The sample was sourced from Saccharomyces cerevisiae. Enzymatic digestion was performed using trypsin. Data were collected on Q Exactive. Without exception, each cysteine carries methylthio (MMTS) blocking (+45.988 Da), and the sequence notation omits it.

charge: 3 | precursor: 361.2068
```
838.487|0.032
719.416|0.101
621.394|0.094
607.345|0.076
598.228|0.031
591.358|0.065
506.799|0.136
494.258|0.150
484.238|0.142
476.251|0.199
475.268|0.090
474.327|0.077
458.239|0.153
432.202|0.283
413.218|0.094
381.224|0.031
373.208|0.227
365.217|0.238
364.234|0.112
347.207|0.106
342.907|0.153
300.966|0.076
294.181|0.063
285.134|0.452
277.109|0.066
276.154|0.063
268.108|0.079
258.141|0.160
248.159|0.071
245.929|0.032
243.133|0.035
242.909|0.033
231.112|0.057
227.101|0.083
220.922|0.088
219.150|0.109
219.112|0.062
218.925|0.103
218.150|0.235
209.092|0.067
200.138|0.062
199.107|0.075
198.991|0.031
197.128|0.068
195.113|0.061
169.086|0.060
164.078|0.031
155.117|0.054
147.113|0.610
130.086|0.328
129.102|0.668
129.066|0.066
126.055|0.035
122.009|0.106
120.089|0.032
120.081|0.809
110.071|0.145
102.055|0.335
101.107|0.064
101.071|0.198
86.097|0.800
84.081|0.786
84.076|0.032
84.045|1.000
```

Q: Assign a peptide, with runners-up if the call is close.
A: KFAQLEFAK (very high)

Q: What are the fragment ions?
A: 84.045 (imm(E-H2O)), 84.081 (imm(K-NH3)), 86.097 (imm(L/I)), 101.071 (imm(Q)), 101.107 (a1+), 102.055 (imm(E)), 120.081 (imm(F)), 129.102 (y1-H2O+), 130.086 (y1-NH3+), 147.113 (y1+), 200.138 (y2-H2O+), 218.150 (y2+), 347.207 (b3+), 365.217 (y3+), 458.239 (b4-NH3+), 475.268 (b4+), 476.251 (y4-H2O+), 494.258 (y4+), 607.345 (y5+)